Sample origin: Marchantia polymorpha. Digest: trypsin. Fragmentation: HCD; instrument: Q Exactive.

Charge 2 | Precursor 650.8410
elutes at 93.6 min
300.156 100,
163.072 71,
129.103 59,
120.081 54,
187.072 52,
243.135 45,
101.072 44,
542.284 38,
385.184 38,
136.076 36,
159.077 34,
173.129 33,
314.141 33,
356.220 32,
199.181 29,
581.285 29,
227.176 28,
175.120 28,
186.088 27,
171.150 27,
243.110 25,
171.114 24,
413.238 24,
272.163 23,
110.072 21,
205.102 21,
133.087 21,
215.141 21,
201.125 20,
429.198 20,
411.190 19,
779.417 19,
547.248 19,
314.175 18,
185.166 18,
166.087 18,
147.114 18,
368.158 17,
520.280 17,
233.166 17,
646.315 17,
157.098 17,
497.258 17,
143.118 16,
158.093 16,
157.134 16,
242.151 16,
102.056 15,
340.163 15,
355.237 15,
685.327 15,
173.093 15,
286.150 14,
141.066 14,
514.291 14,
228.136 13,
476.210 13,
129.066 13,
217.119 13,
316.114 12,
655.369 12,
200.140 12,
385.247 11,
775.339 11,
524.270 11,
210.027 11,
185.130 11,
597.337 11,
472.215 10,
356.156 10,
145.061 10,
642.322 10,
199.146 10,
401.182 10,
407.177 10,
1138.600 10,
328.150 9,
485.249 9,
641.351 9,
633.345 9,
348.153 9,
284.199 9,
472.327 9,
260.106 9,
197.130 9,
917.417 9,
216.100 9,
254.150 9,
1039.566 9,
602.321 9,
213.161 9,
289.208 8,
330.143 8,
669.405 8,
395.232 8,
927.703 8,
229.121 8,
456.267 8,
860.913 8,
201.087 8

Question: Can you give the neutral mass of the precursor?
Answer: Applying (m/z − 1.00728) × 2 yields 1299.667 Da.

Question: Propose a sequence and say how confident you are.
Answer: GEILEIVAGANASG
Reliability: almost certain

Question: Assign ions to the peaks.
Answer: 102.06 is immonium E, 145.06 is y2-H2O+, 159.08 is a2+, 163.07 is y2+, 187.07 is b2+, 216.10 is y3-H2O+, 228.14 is int VAG, 243.11 is int GAN, 272.16 is a3+, 284.20 is int IVA, 300.16 is b3+, 330.14 is y4-H2O+, 348.15 is y4+, 356.22 is int EIL, 385.25 is a4+, 395.23 is b4-H2O+, 401.18 is y5-H2O+, 413.24 is b4+, 476.21 is y6+, 514.29 is a5+, 524.27 is b5-H2O+, 542.28 is b5+, 547.25 is y7+, 642.32 is precursor-NH3++, 646.32 is y8+, 655.37 is b6+, 1138.60 is b12+